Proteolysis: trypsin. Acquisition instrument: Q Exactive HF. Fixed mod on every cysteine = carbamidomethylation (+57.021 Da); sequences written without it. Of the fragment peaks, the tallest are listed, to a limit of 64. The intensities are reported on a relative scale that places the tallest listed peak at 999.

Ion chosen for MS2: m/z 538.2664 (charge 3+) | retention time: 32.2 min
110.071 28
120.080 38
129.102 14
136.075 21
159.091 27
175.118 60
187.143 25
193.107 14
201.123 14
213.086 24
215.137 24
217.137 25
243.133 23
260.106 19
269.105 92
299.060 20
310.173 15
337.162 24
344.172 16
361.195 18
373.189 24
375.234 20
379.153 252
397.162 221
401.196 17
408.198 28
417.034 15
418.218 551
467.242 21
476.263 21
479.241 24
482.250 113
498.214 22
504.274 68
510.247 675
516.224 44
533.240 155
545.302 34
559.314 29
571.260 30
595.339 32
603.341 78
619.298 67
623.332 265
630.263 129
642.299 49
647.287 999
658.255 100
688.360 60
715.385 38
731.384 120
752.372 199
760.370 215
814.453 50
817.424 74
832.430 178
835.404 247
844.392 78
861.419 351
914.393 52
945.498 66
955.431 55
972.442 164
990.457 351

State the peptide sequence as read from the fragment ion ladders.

The 3+ precursor ion, m/z 538.2664, has neutral mass 1611.777 Da.

Starting from water plus a proton (19.018), the y series reads from the C-terminus:
y1 175.118: +156.100 = R
y2 361.195: +186.077 = W
y3 418.218: +57.023 = G
y4 533.240: +115.022 = D
y5 647.287: +114.047 = N
y6 760.370: +113.083 = L/I
y7 861.419: +101.049 = T
y8 990.457: +129.038 = E
What remains between the final y ion and the whole peptide (MH+)? 622.33 = residues left unassigned

b-ion series, N-terminus onward, starting at 1.007 (a proton):
b2 269.105: +268.098 = a gap that may be H + M (this step gives no order)
b3 397.162: +128.057 = Q
b4 510.247: +113.085 = L/I
b5 623.332: +113.085 = L/I
b6 752.372: +129.040 = E

Sequence with mass gaps: (268.098 Da)QLLETLNDGWR. L is written for L/I.

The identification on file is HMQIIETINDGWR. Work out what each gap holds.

HM weighs 268.099, for the gap of 268.098.
Total: 1611.783 Da calculated, 1611.777 Da from the precursor.

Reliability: secure, 99%
Peak assignments: 647.287 (y5) | 510.247 (b4) | 418.218 (y3) | 861.419 (y7) | 990.457 (y8) | 623.332 (b5) | 379.153 (b3-H2O) | 835.404 (b7-H2O) | 397.162 (b3) | 760.370 (y6) | 752.372 (b6) | 972.442 (y8-H2O) | 533.240 (y4) | 630.263 (y5-NH3) | 482.250 (a4) | 269.105 (b2) | 844.392 (y7-NH3) | 175.118 (y1) | 595.339 (a5) | 110.071 (Imm-H) | 159.091 (Imm-W) | 187.143 (TI-CO internal) | 215.137 (TI internal) | 373.189 (MQI internal) | 243.133 (IE internal) | 260.106 (MQ internal) | 361.195 (y2) | 401.196 (y3-NH3) | 344.172 (y2-NH3)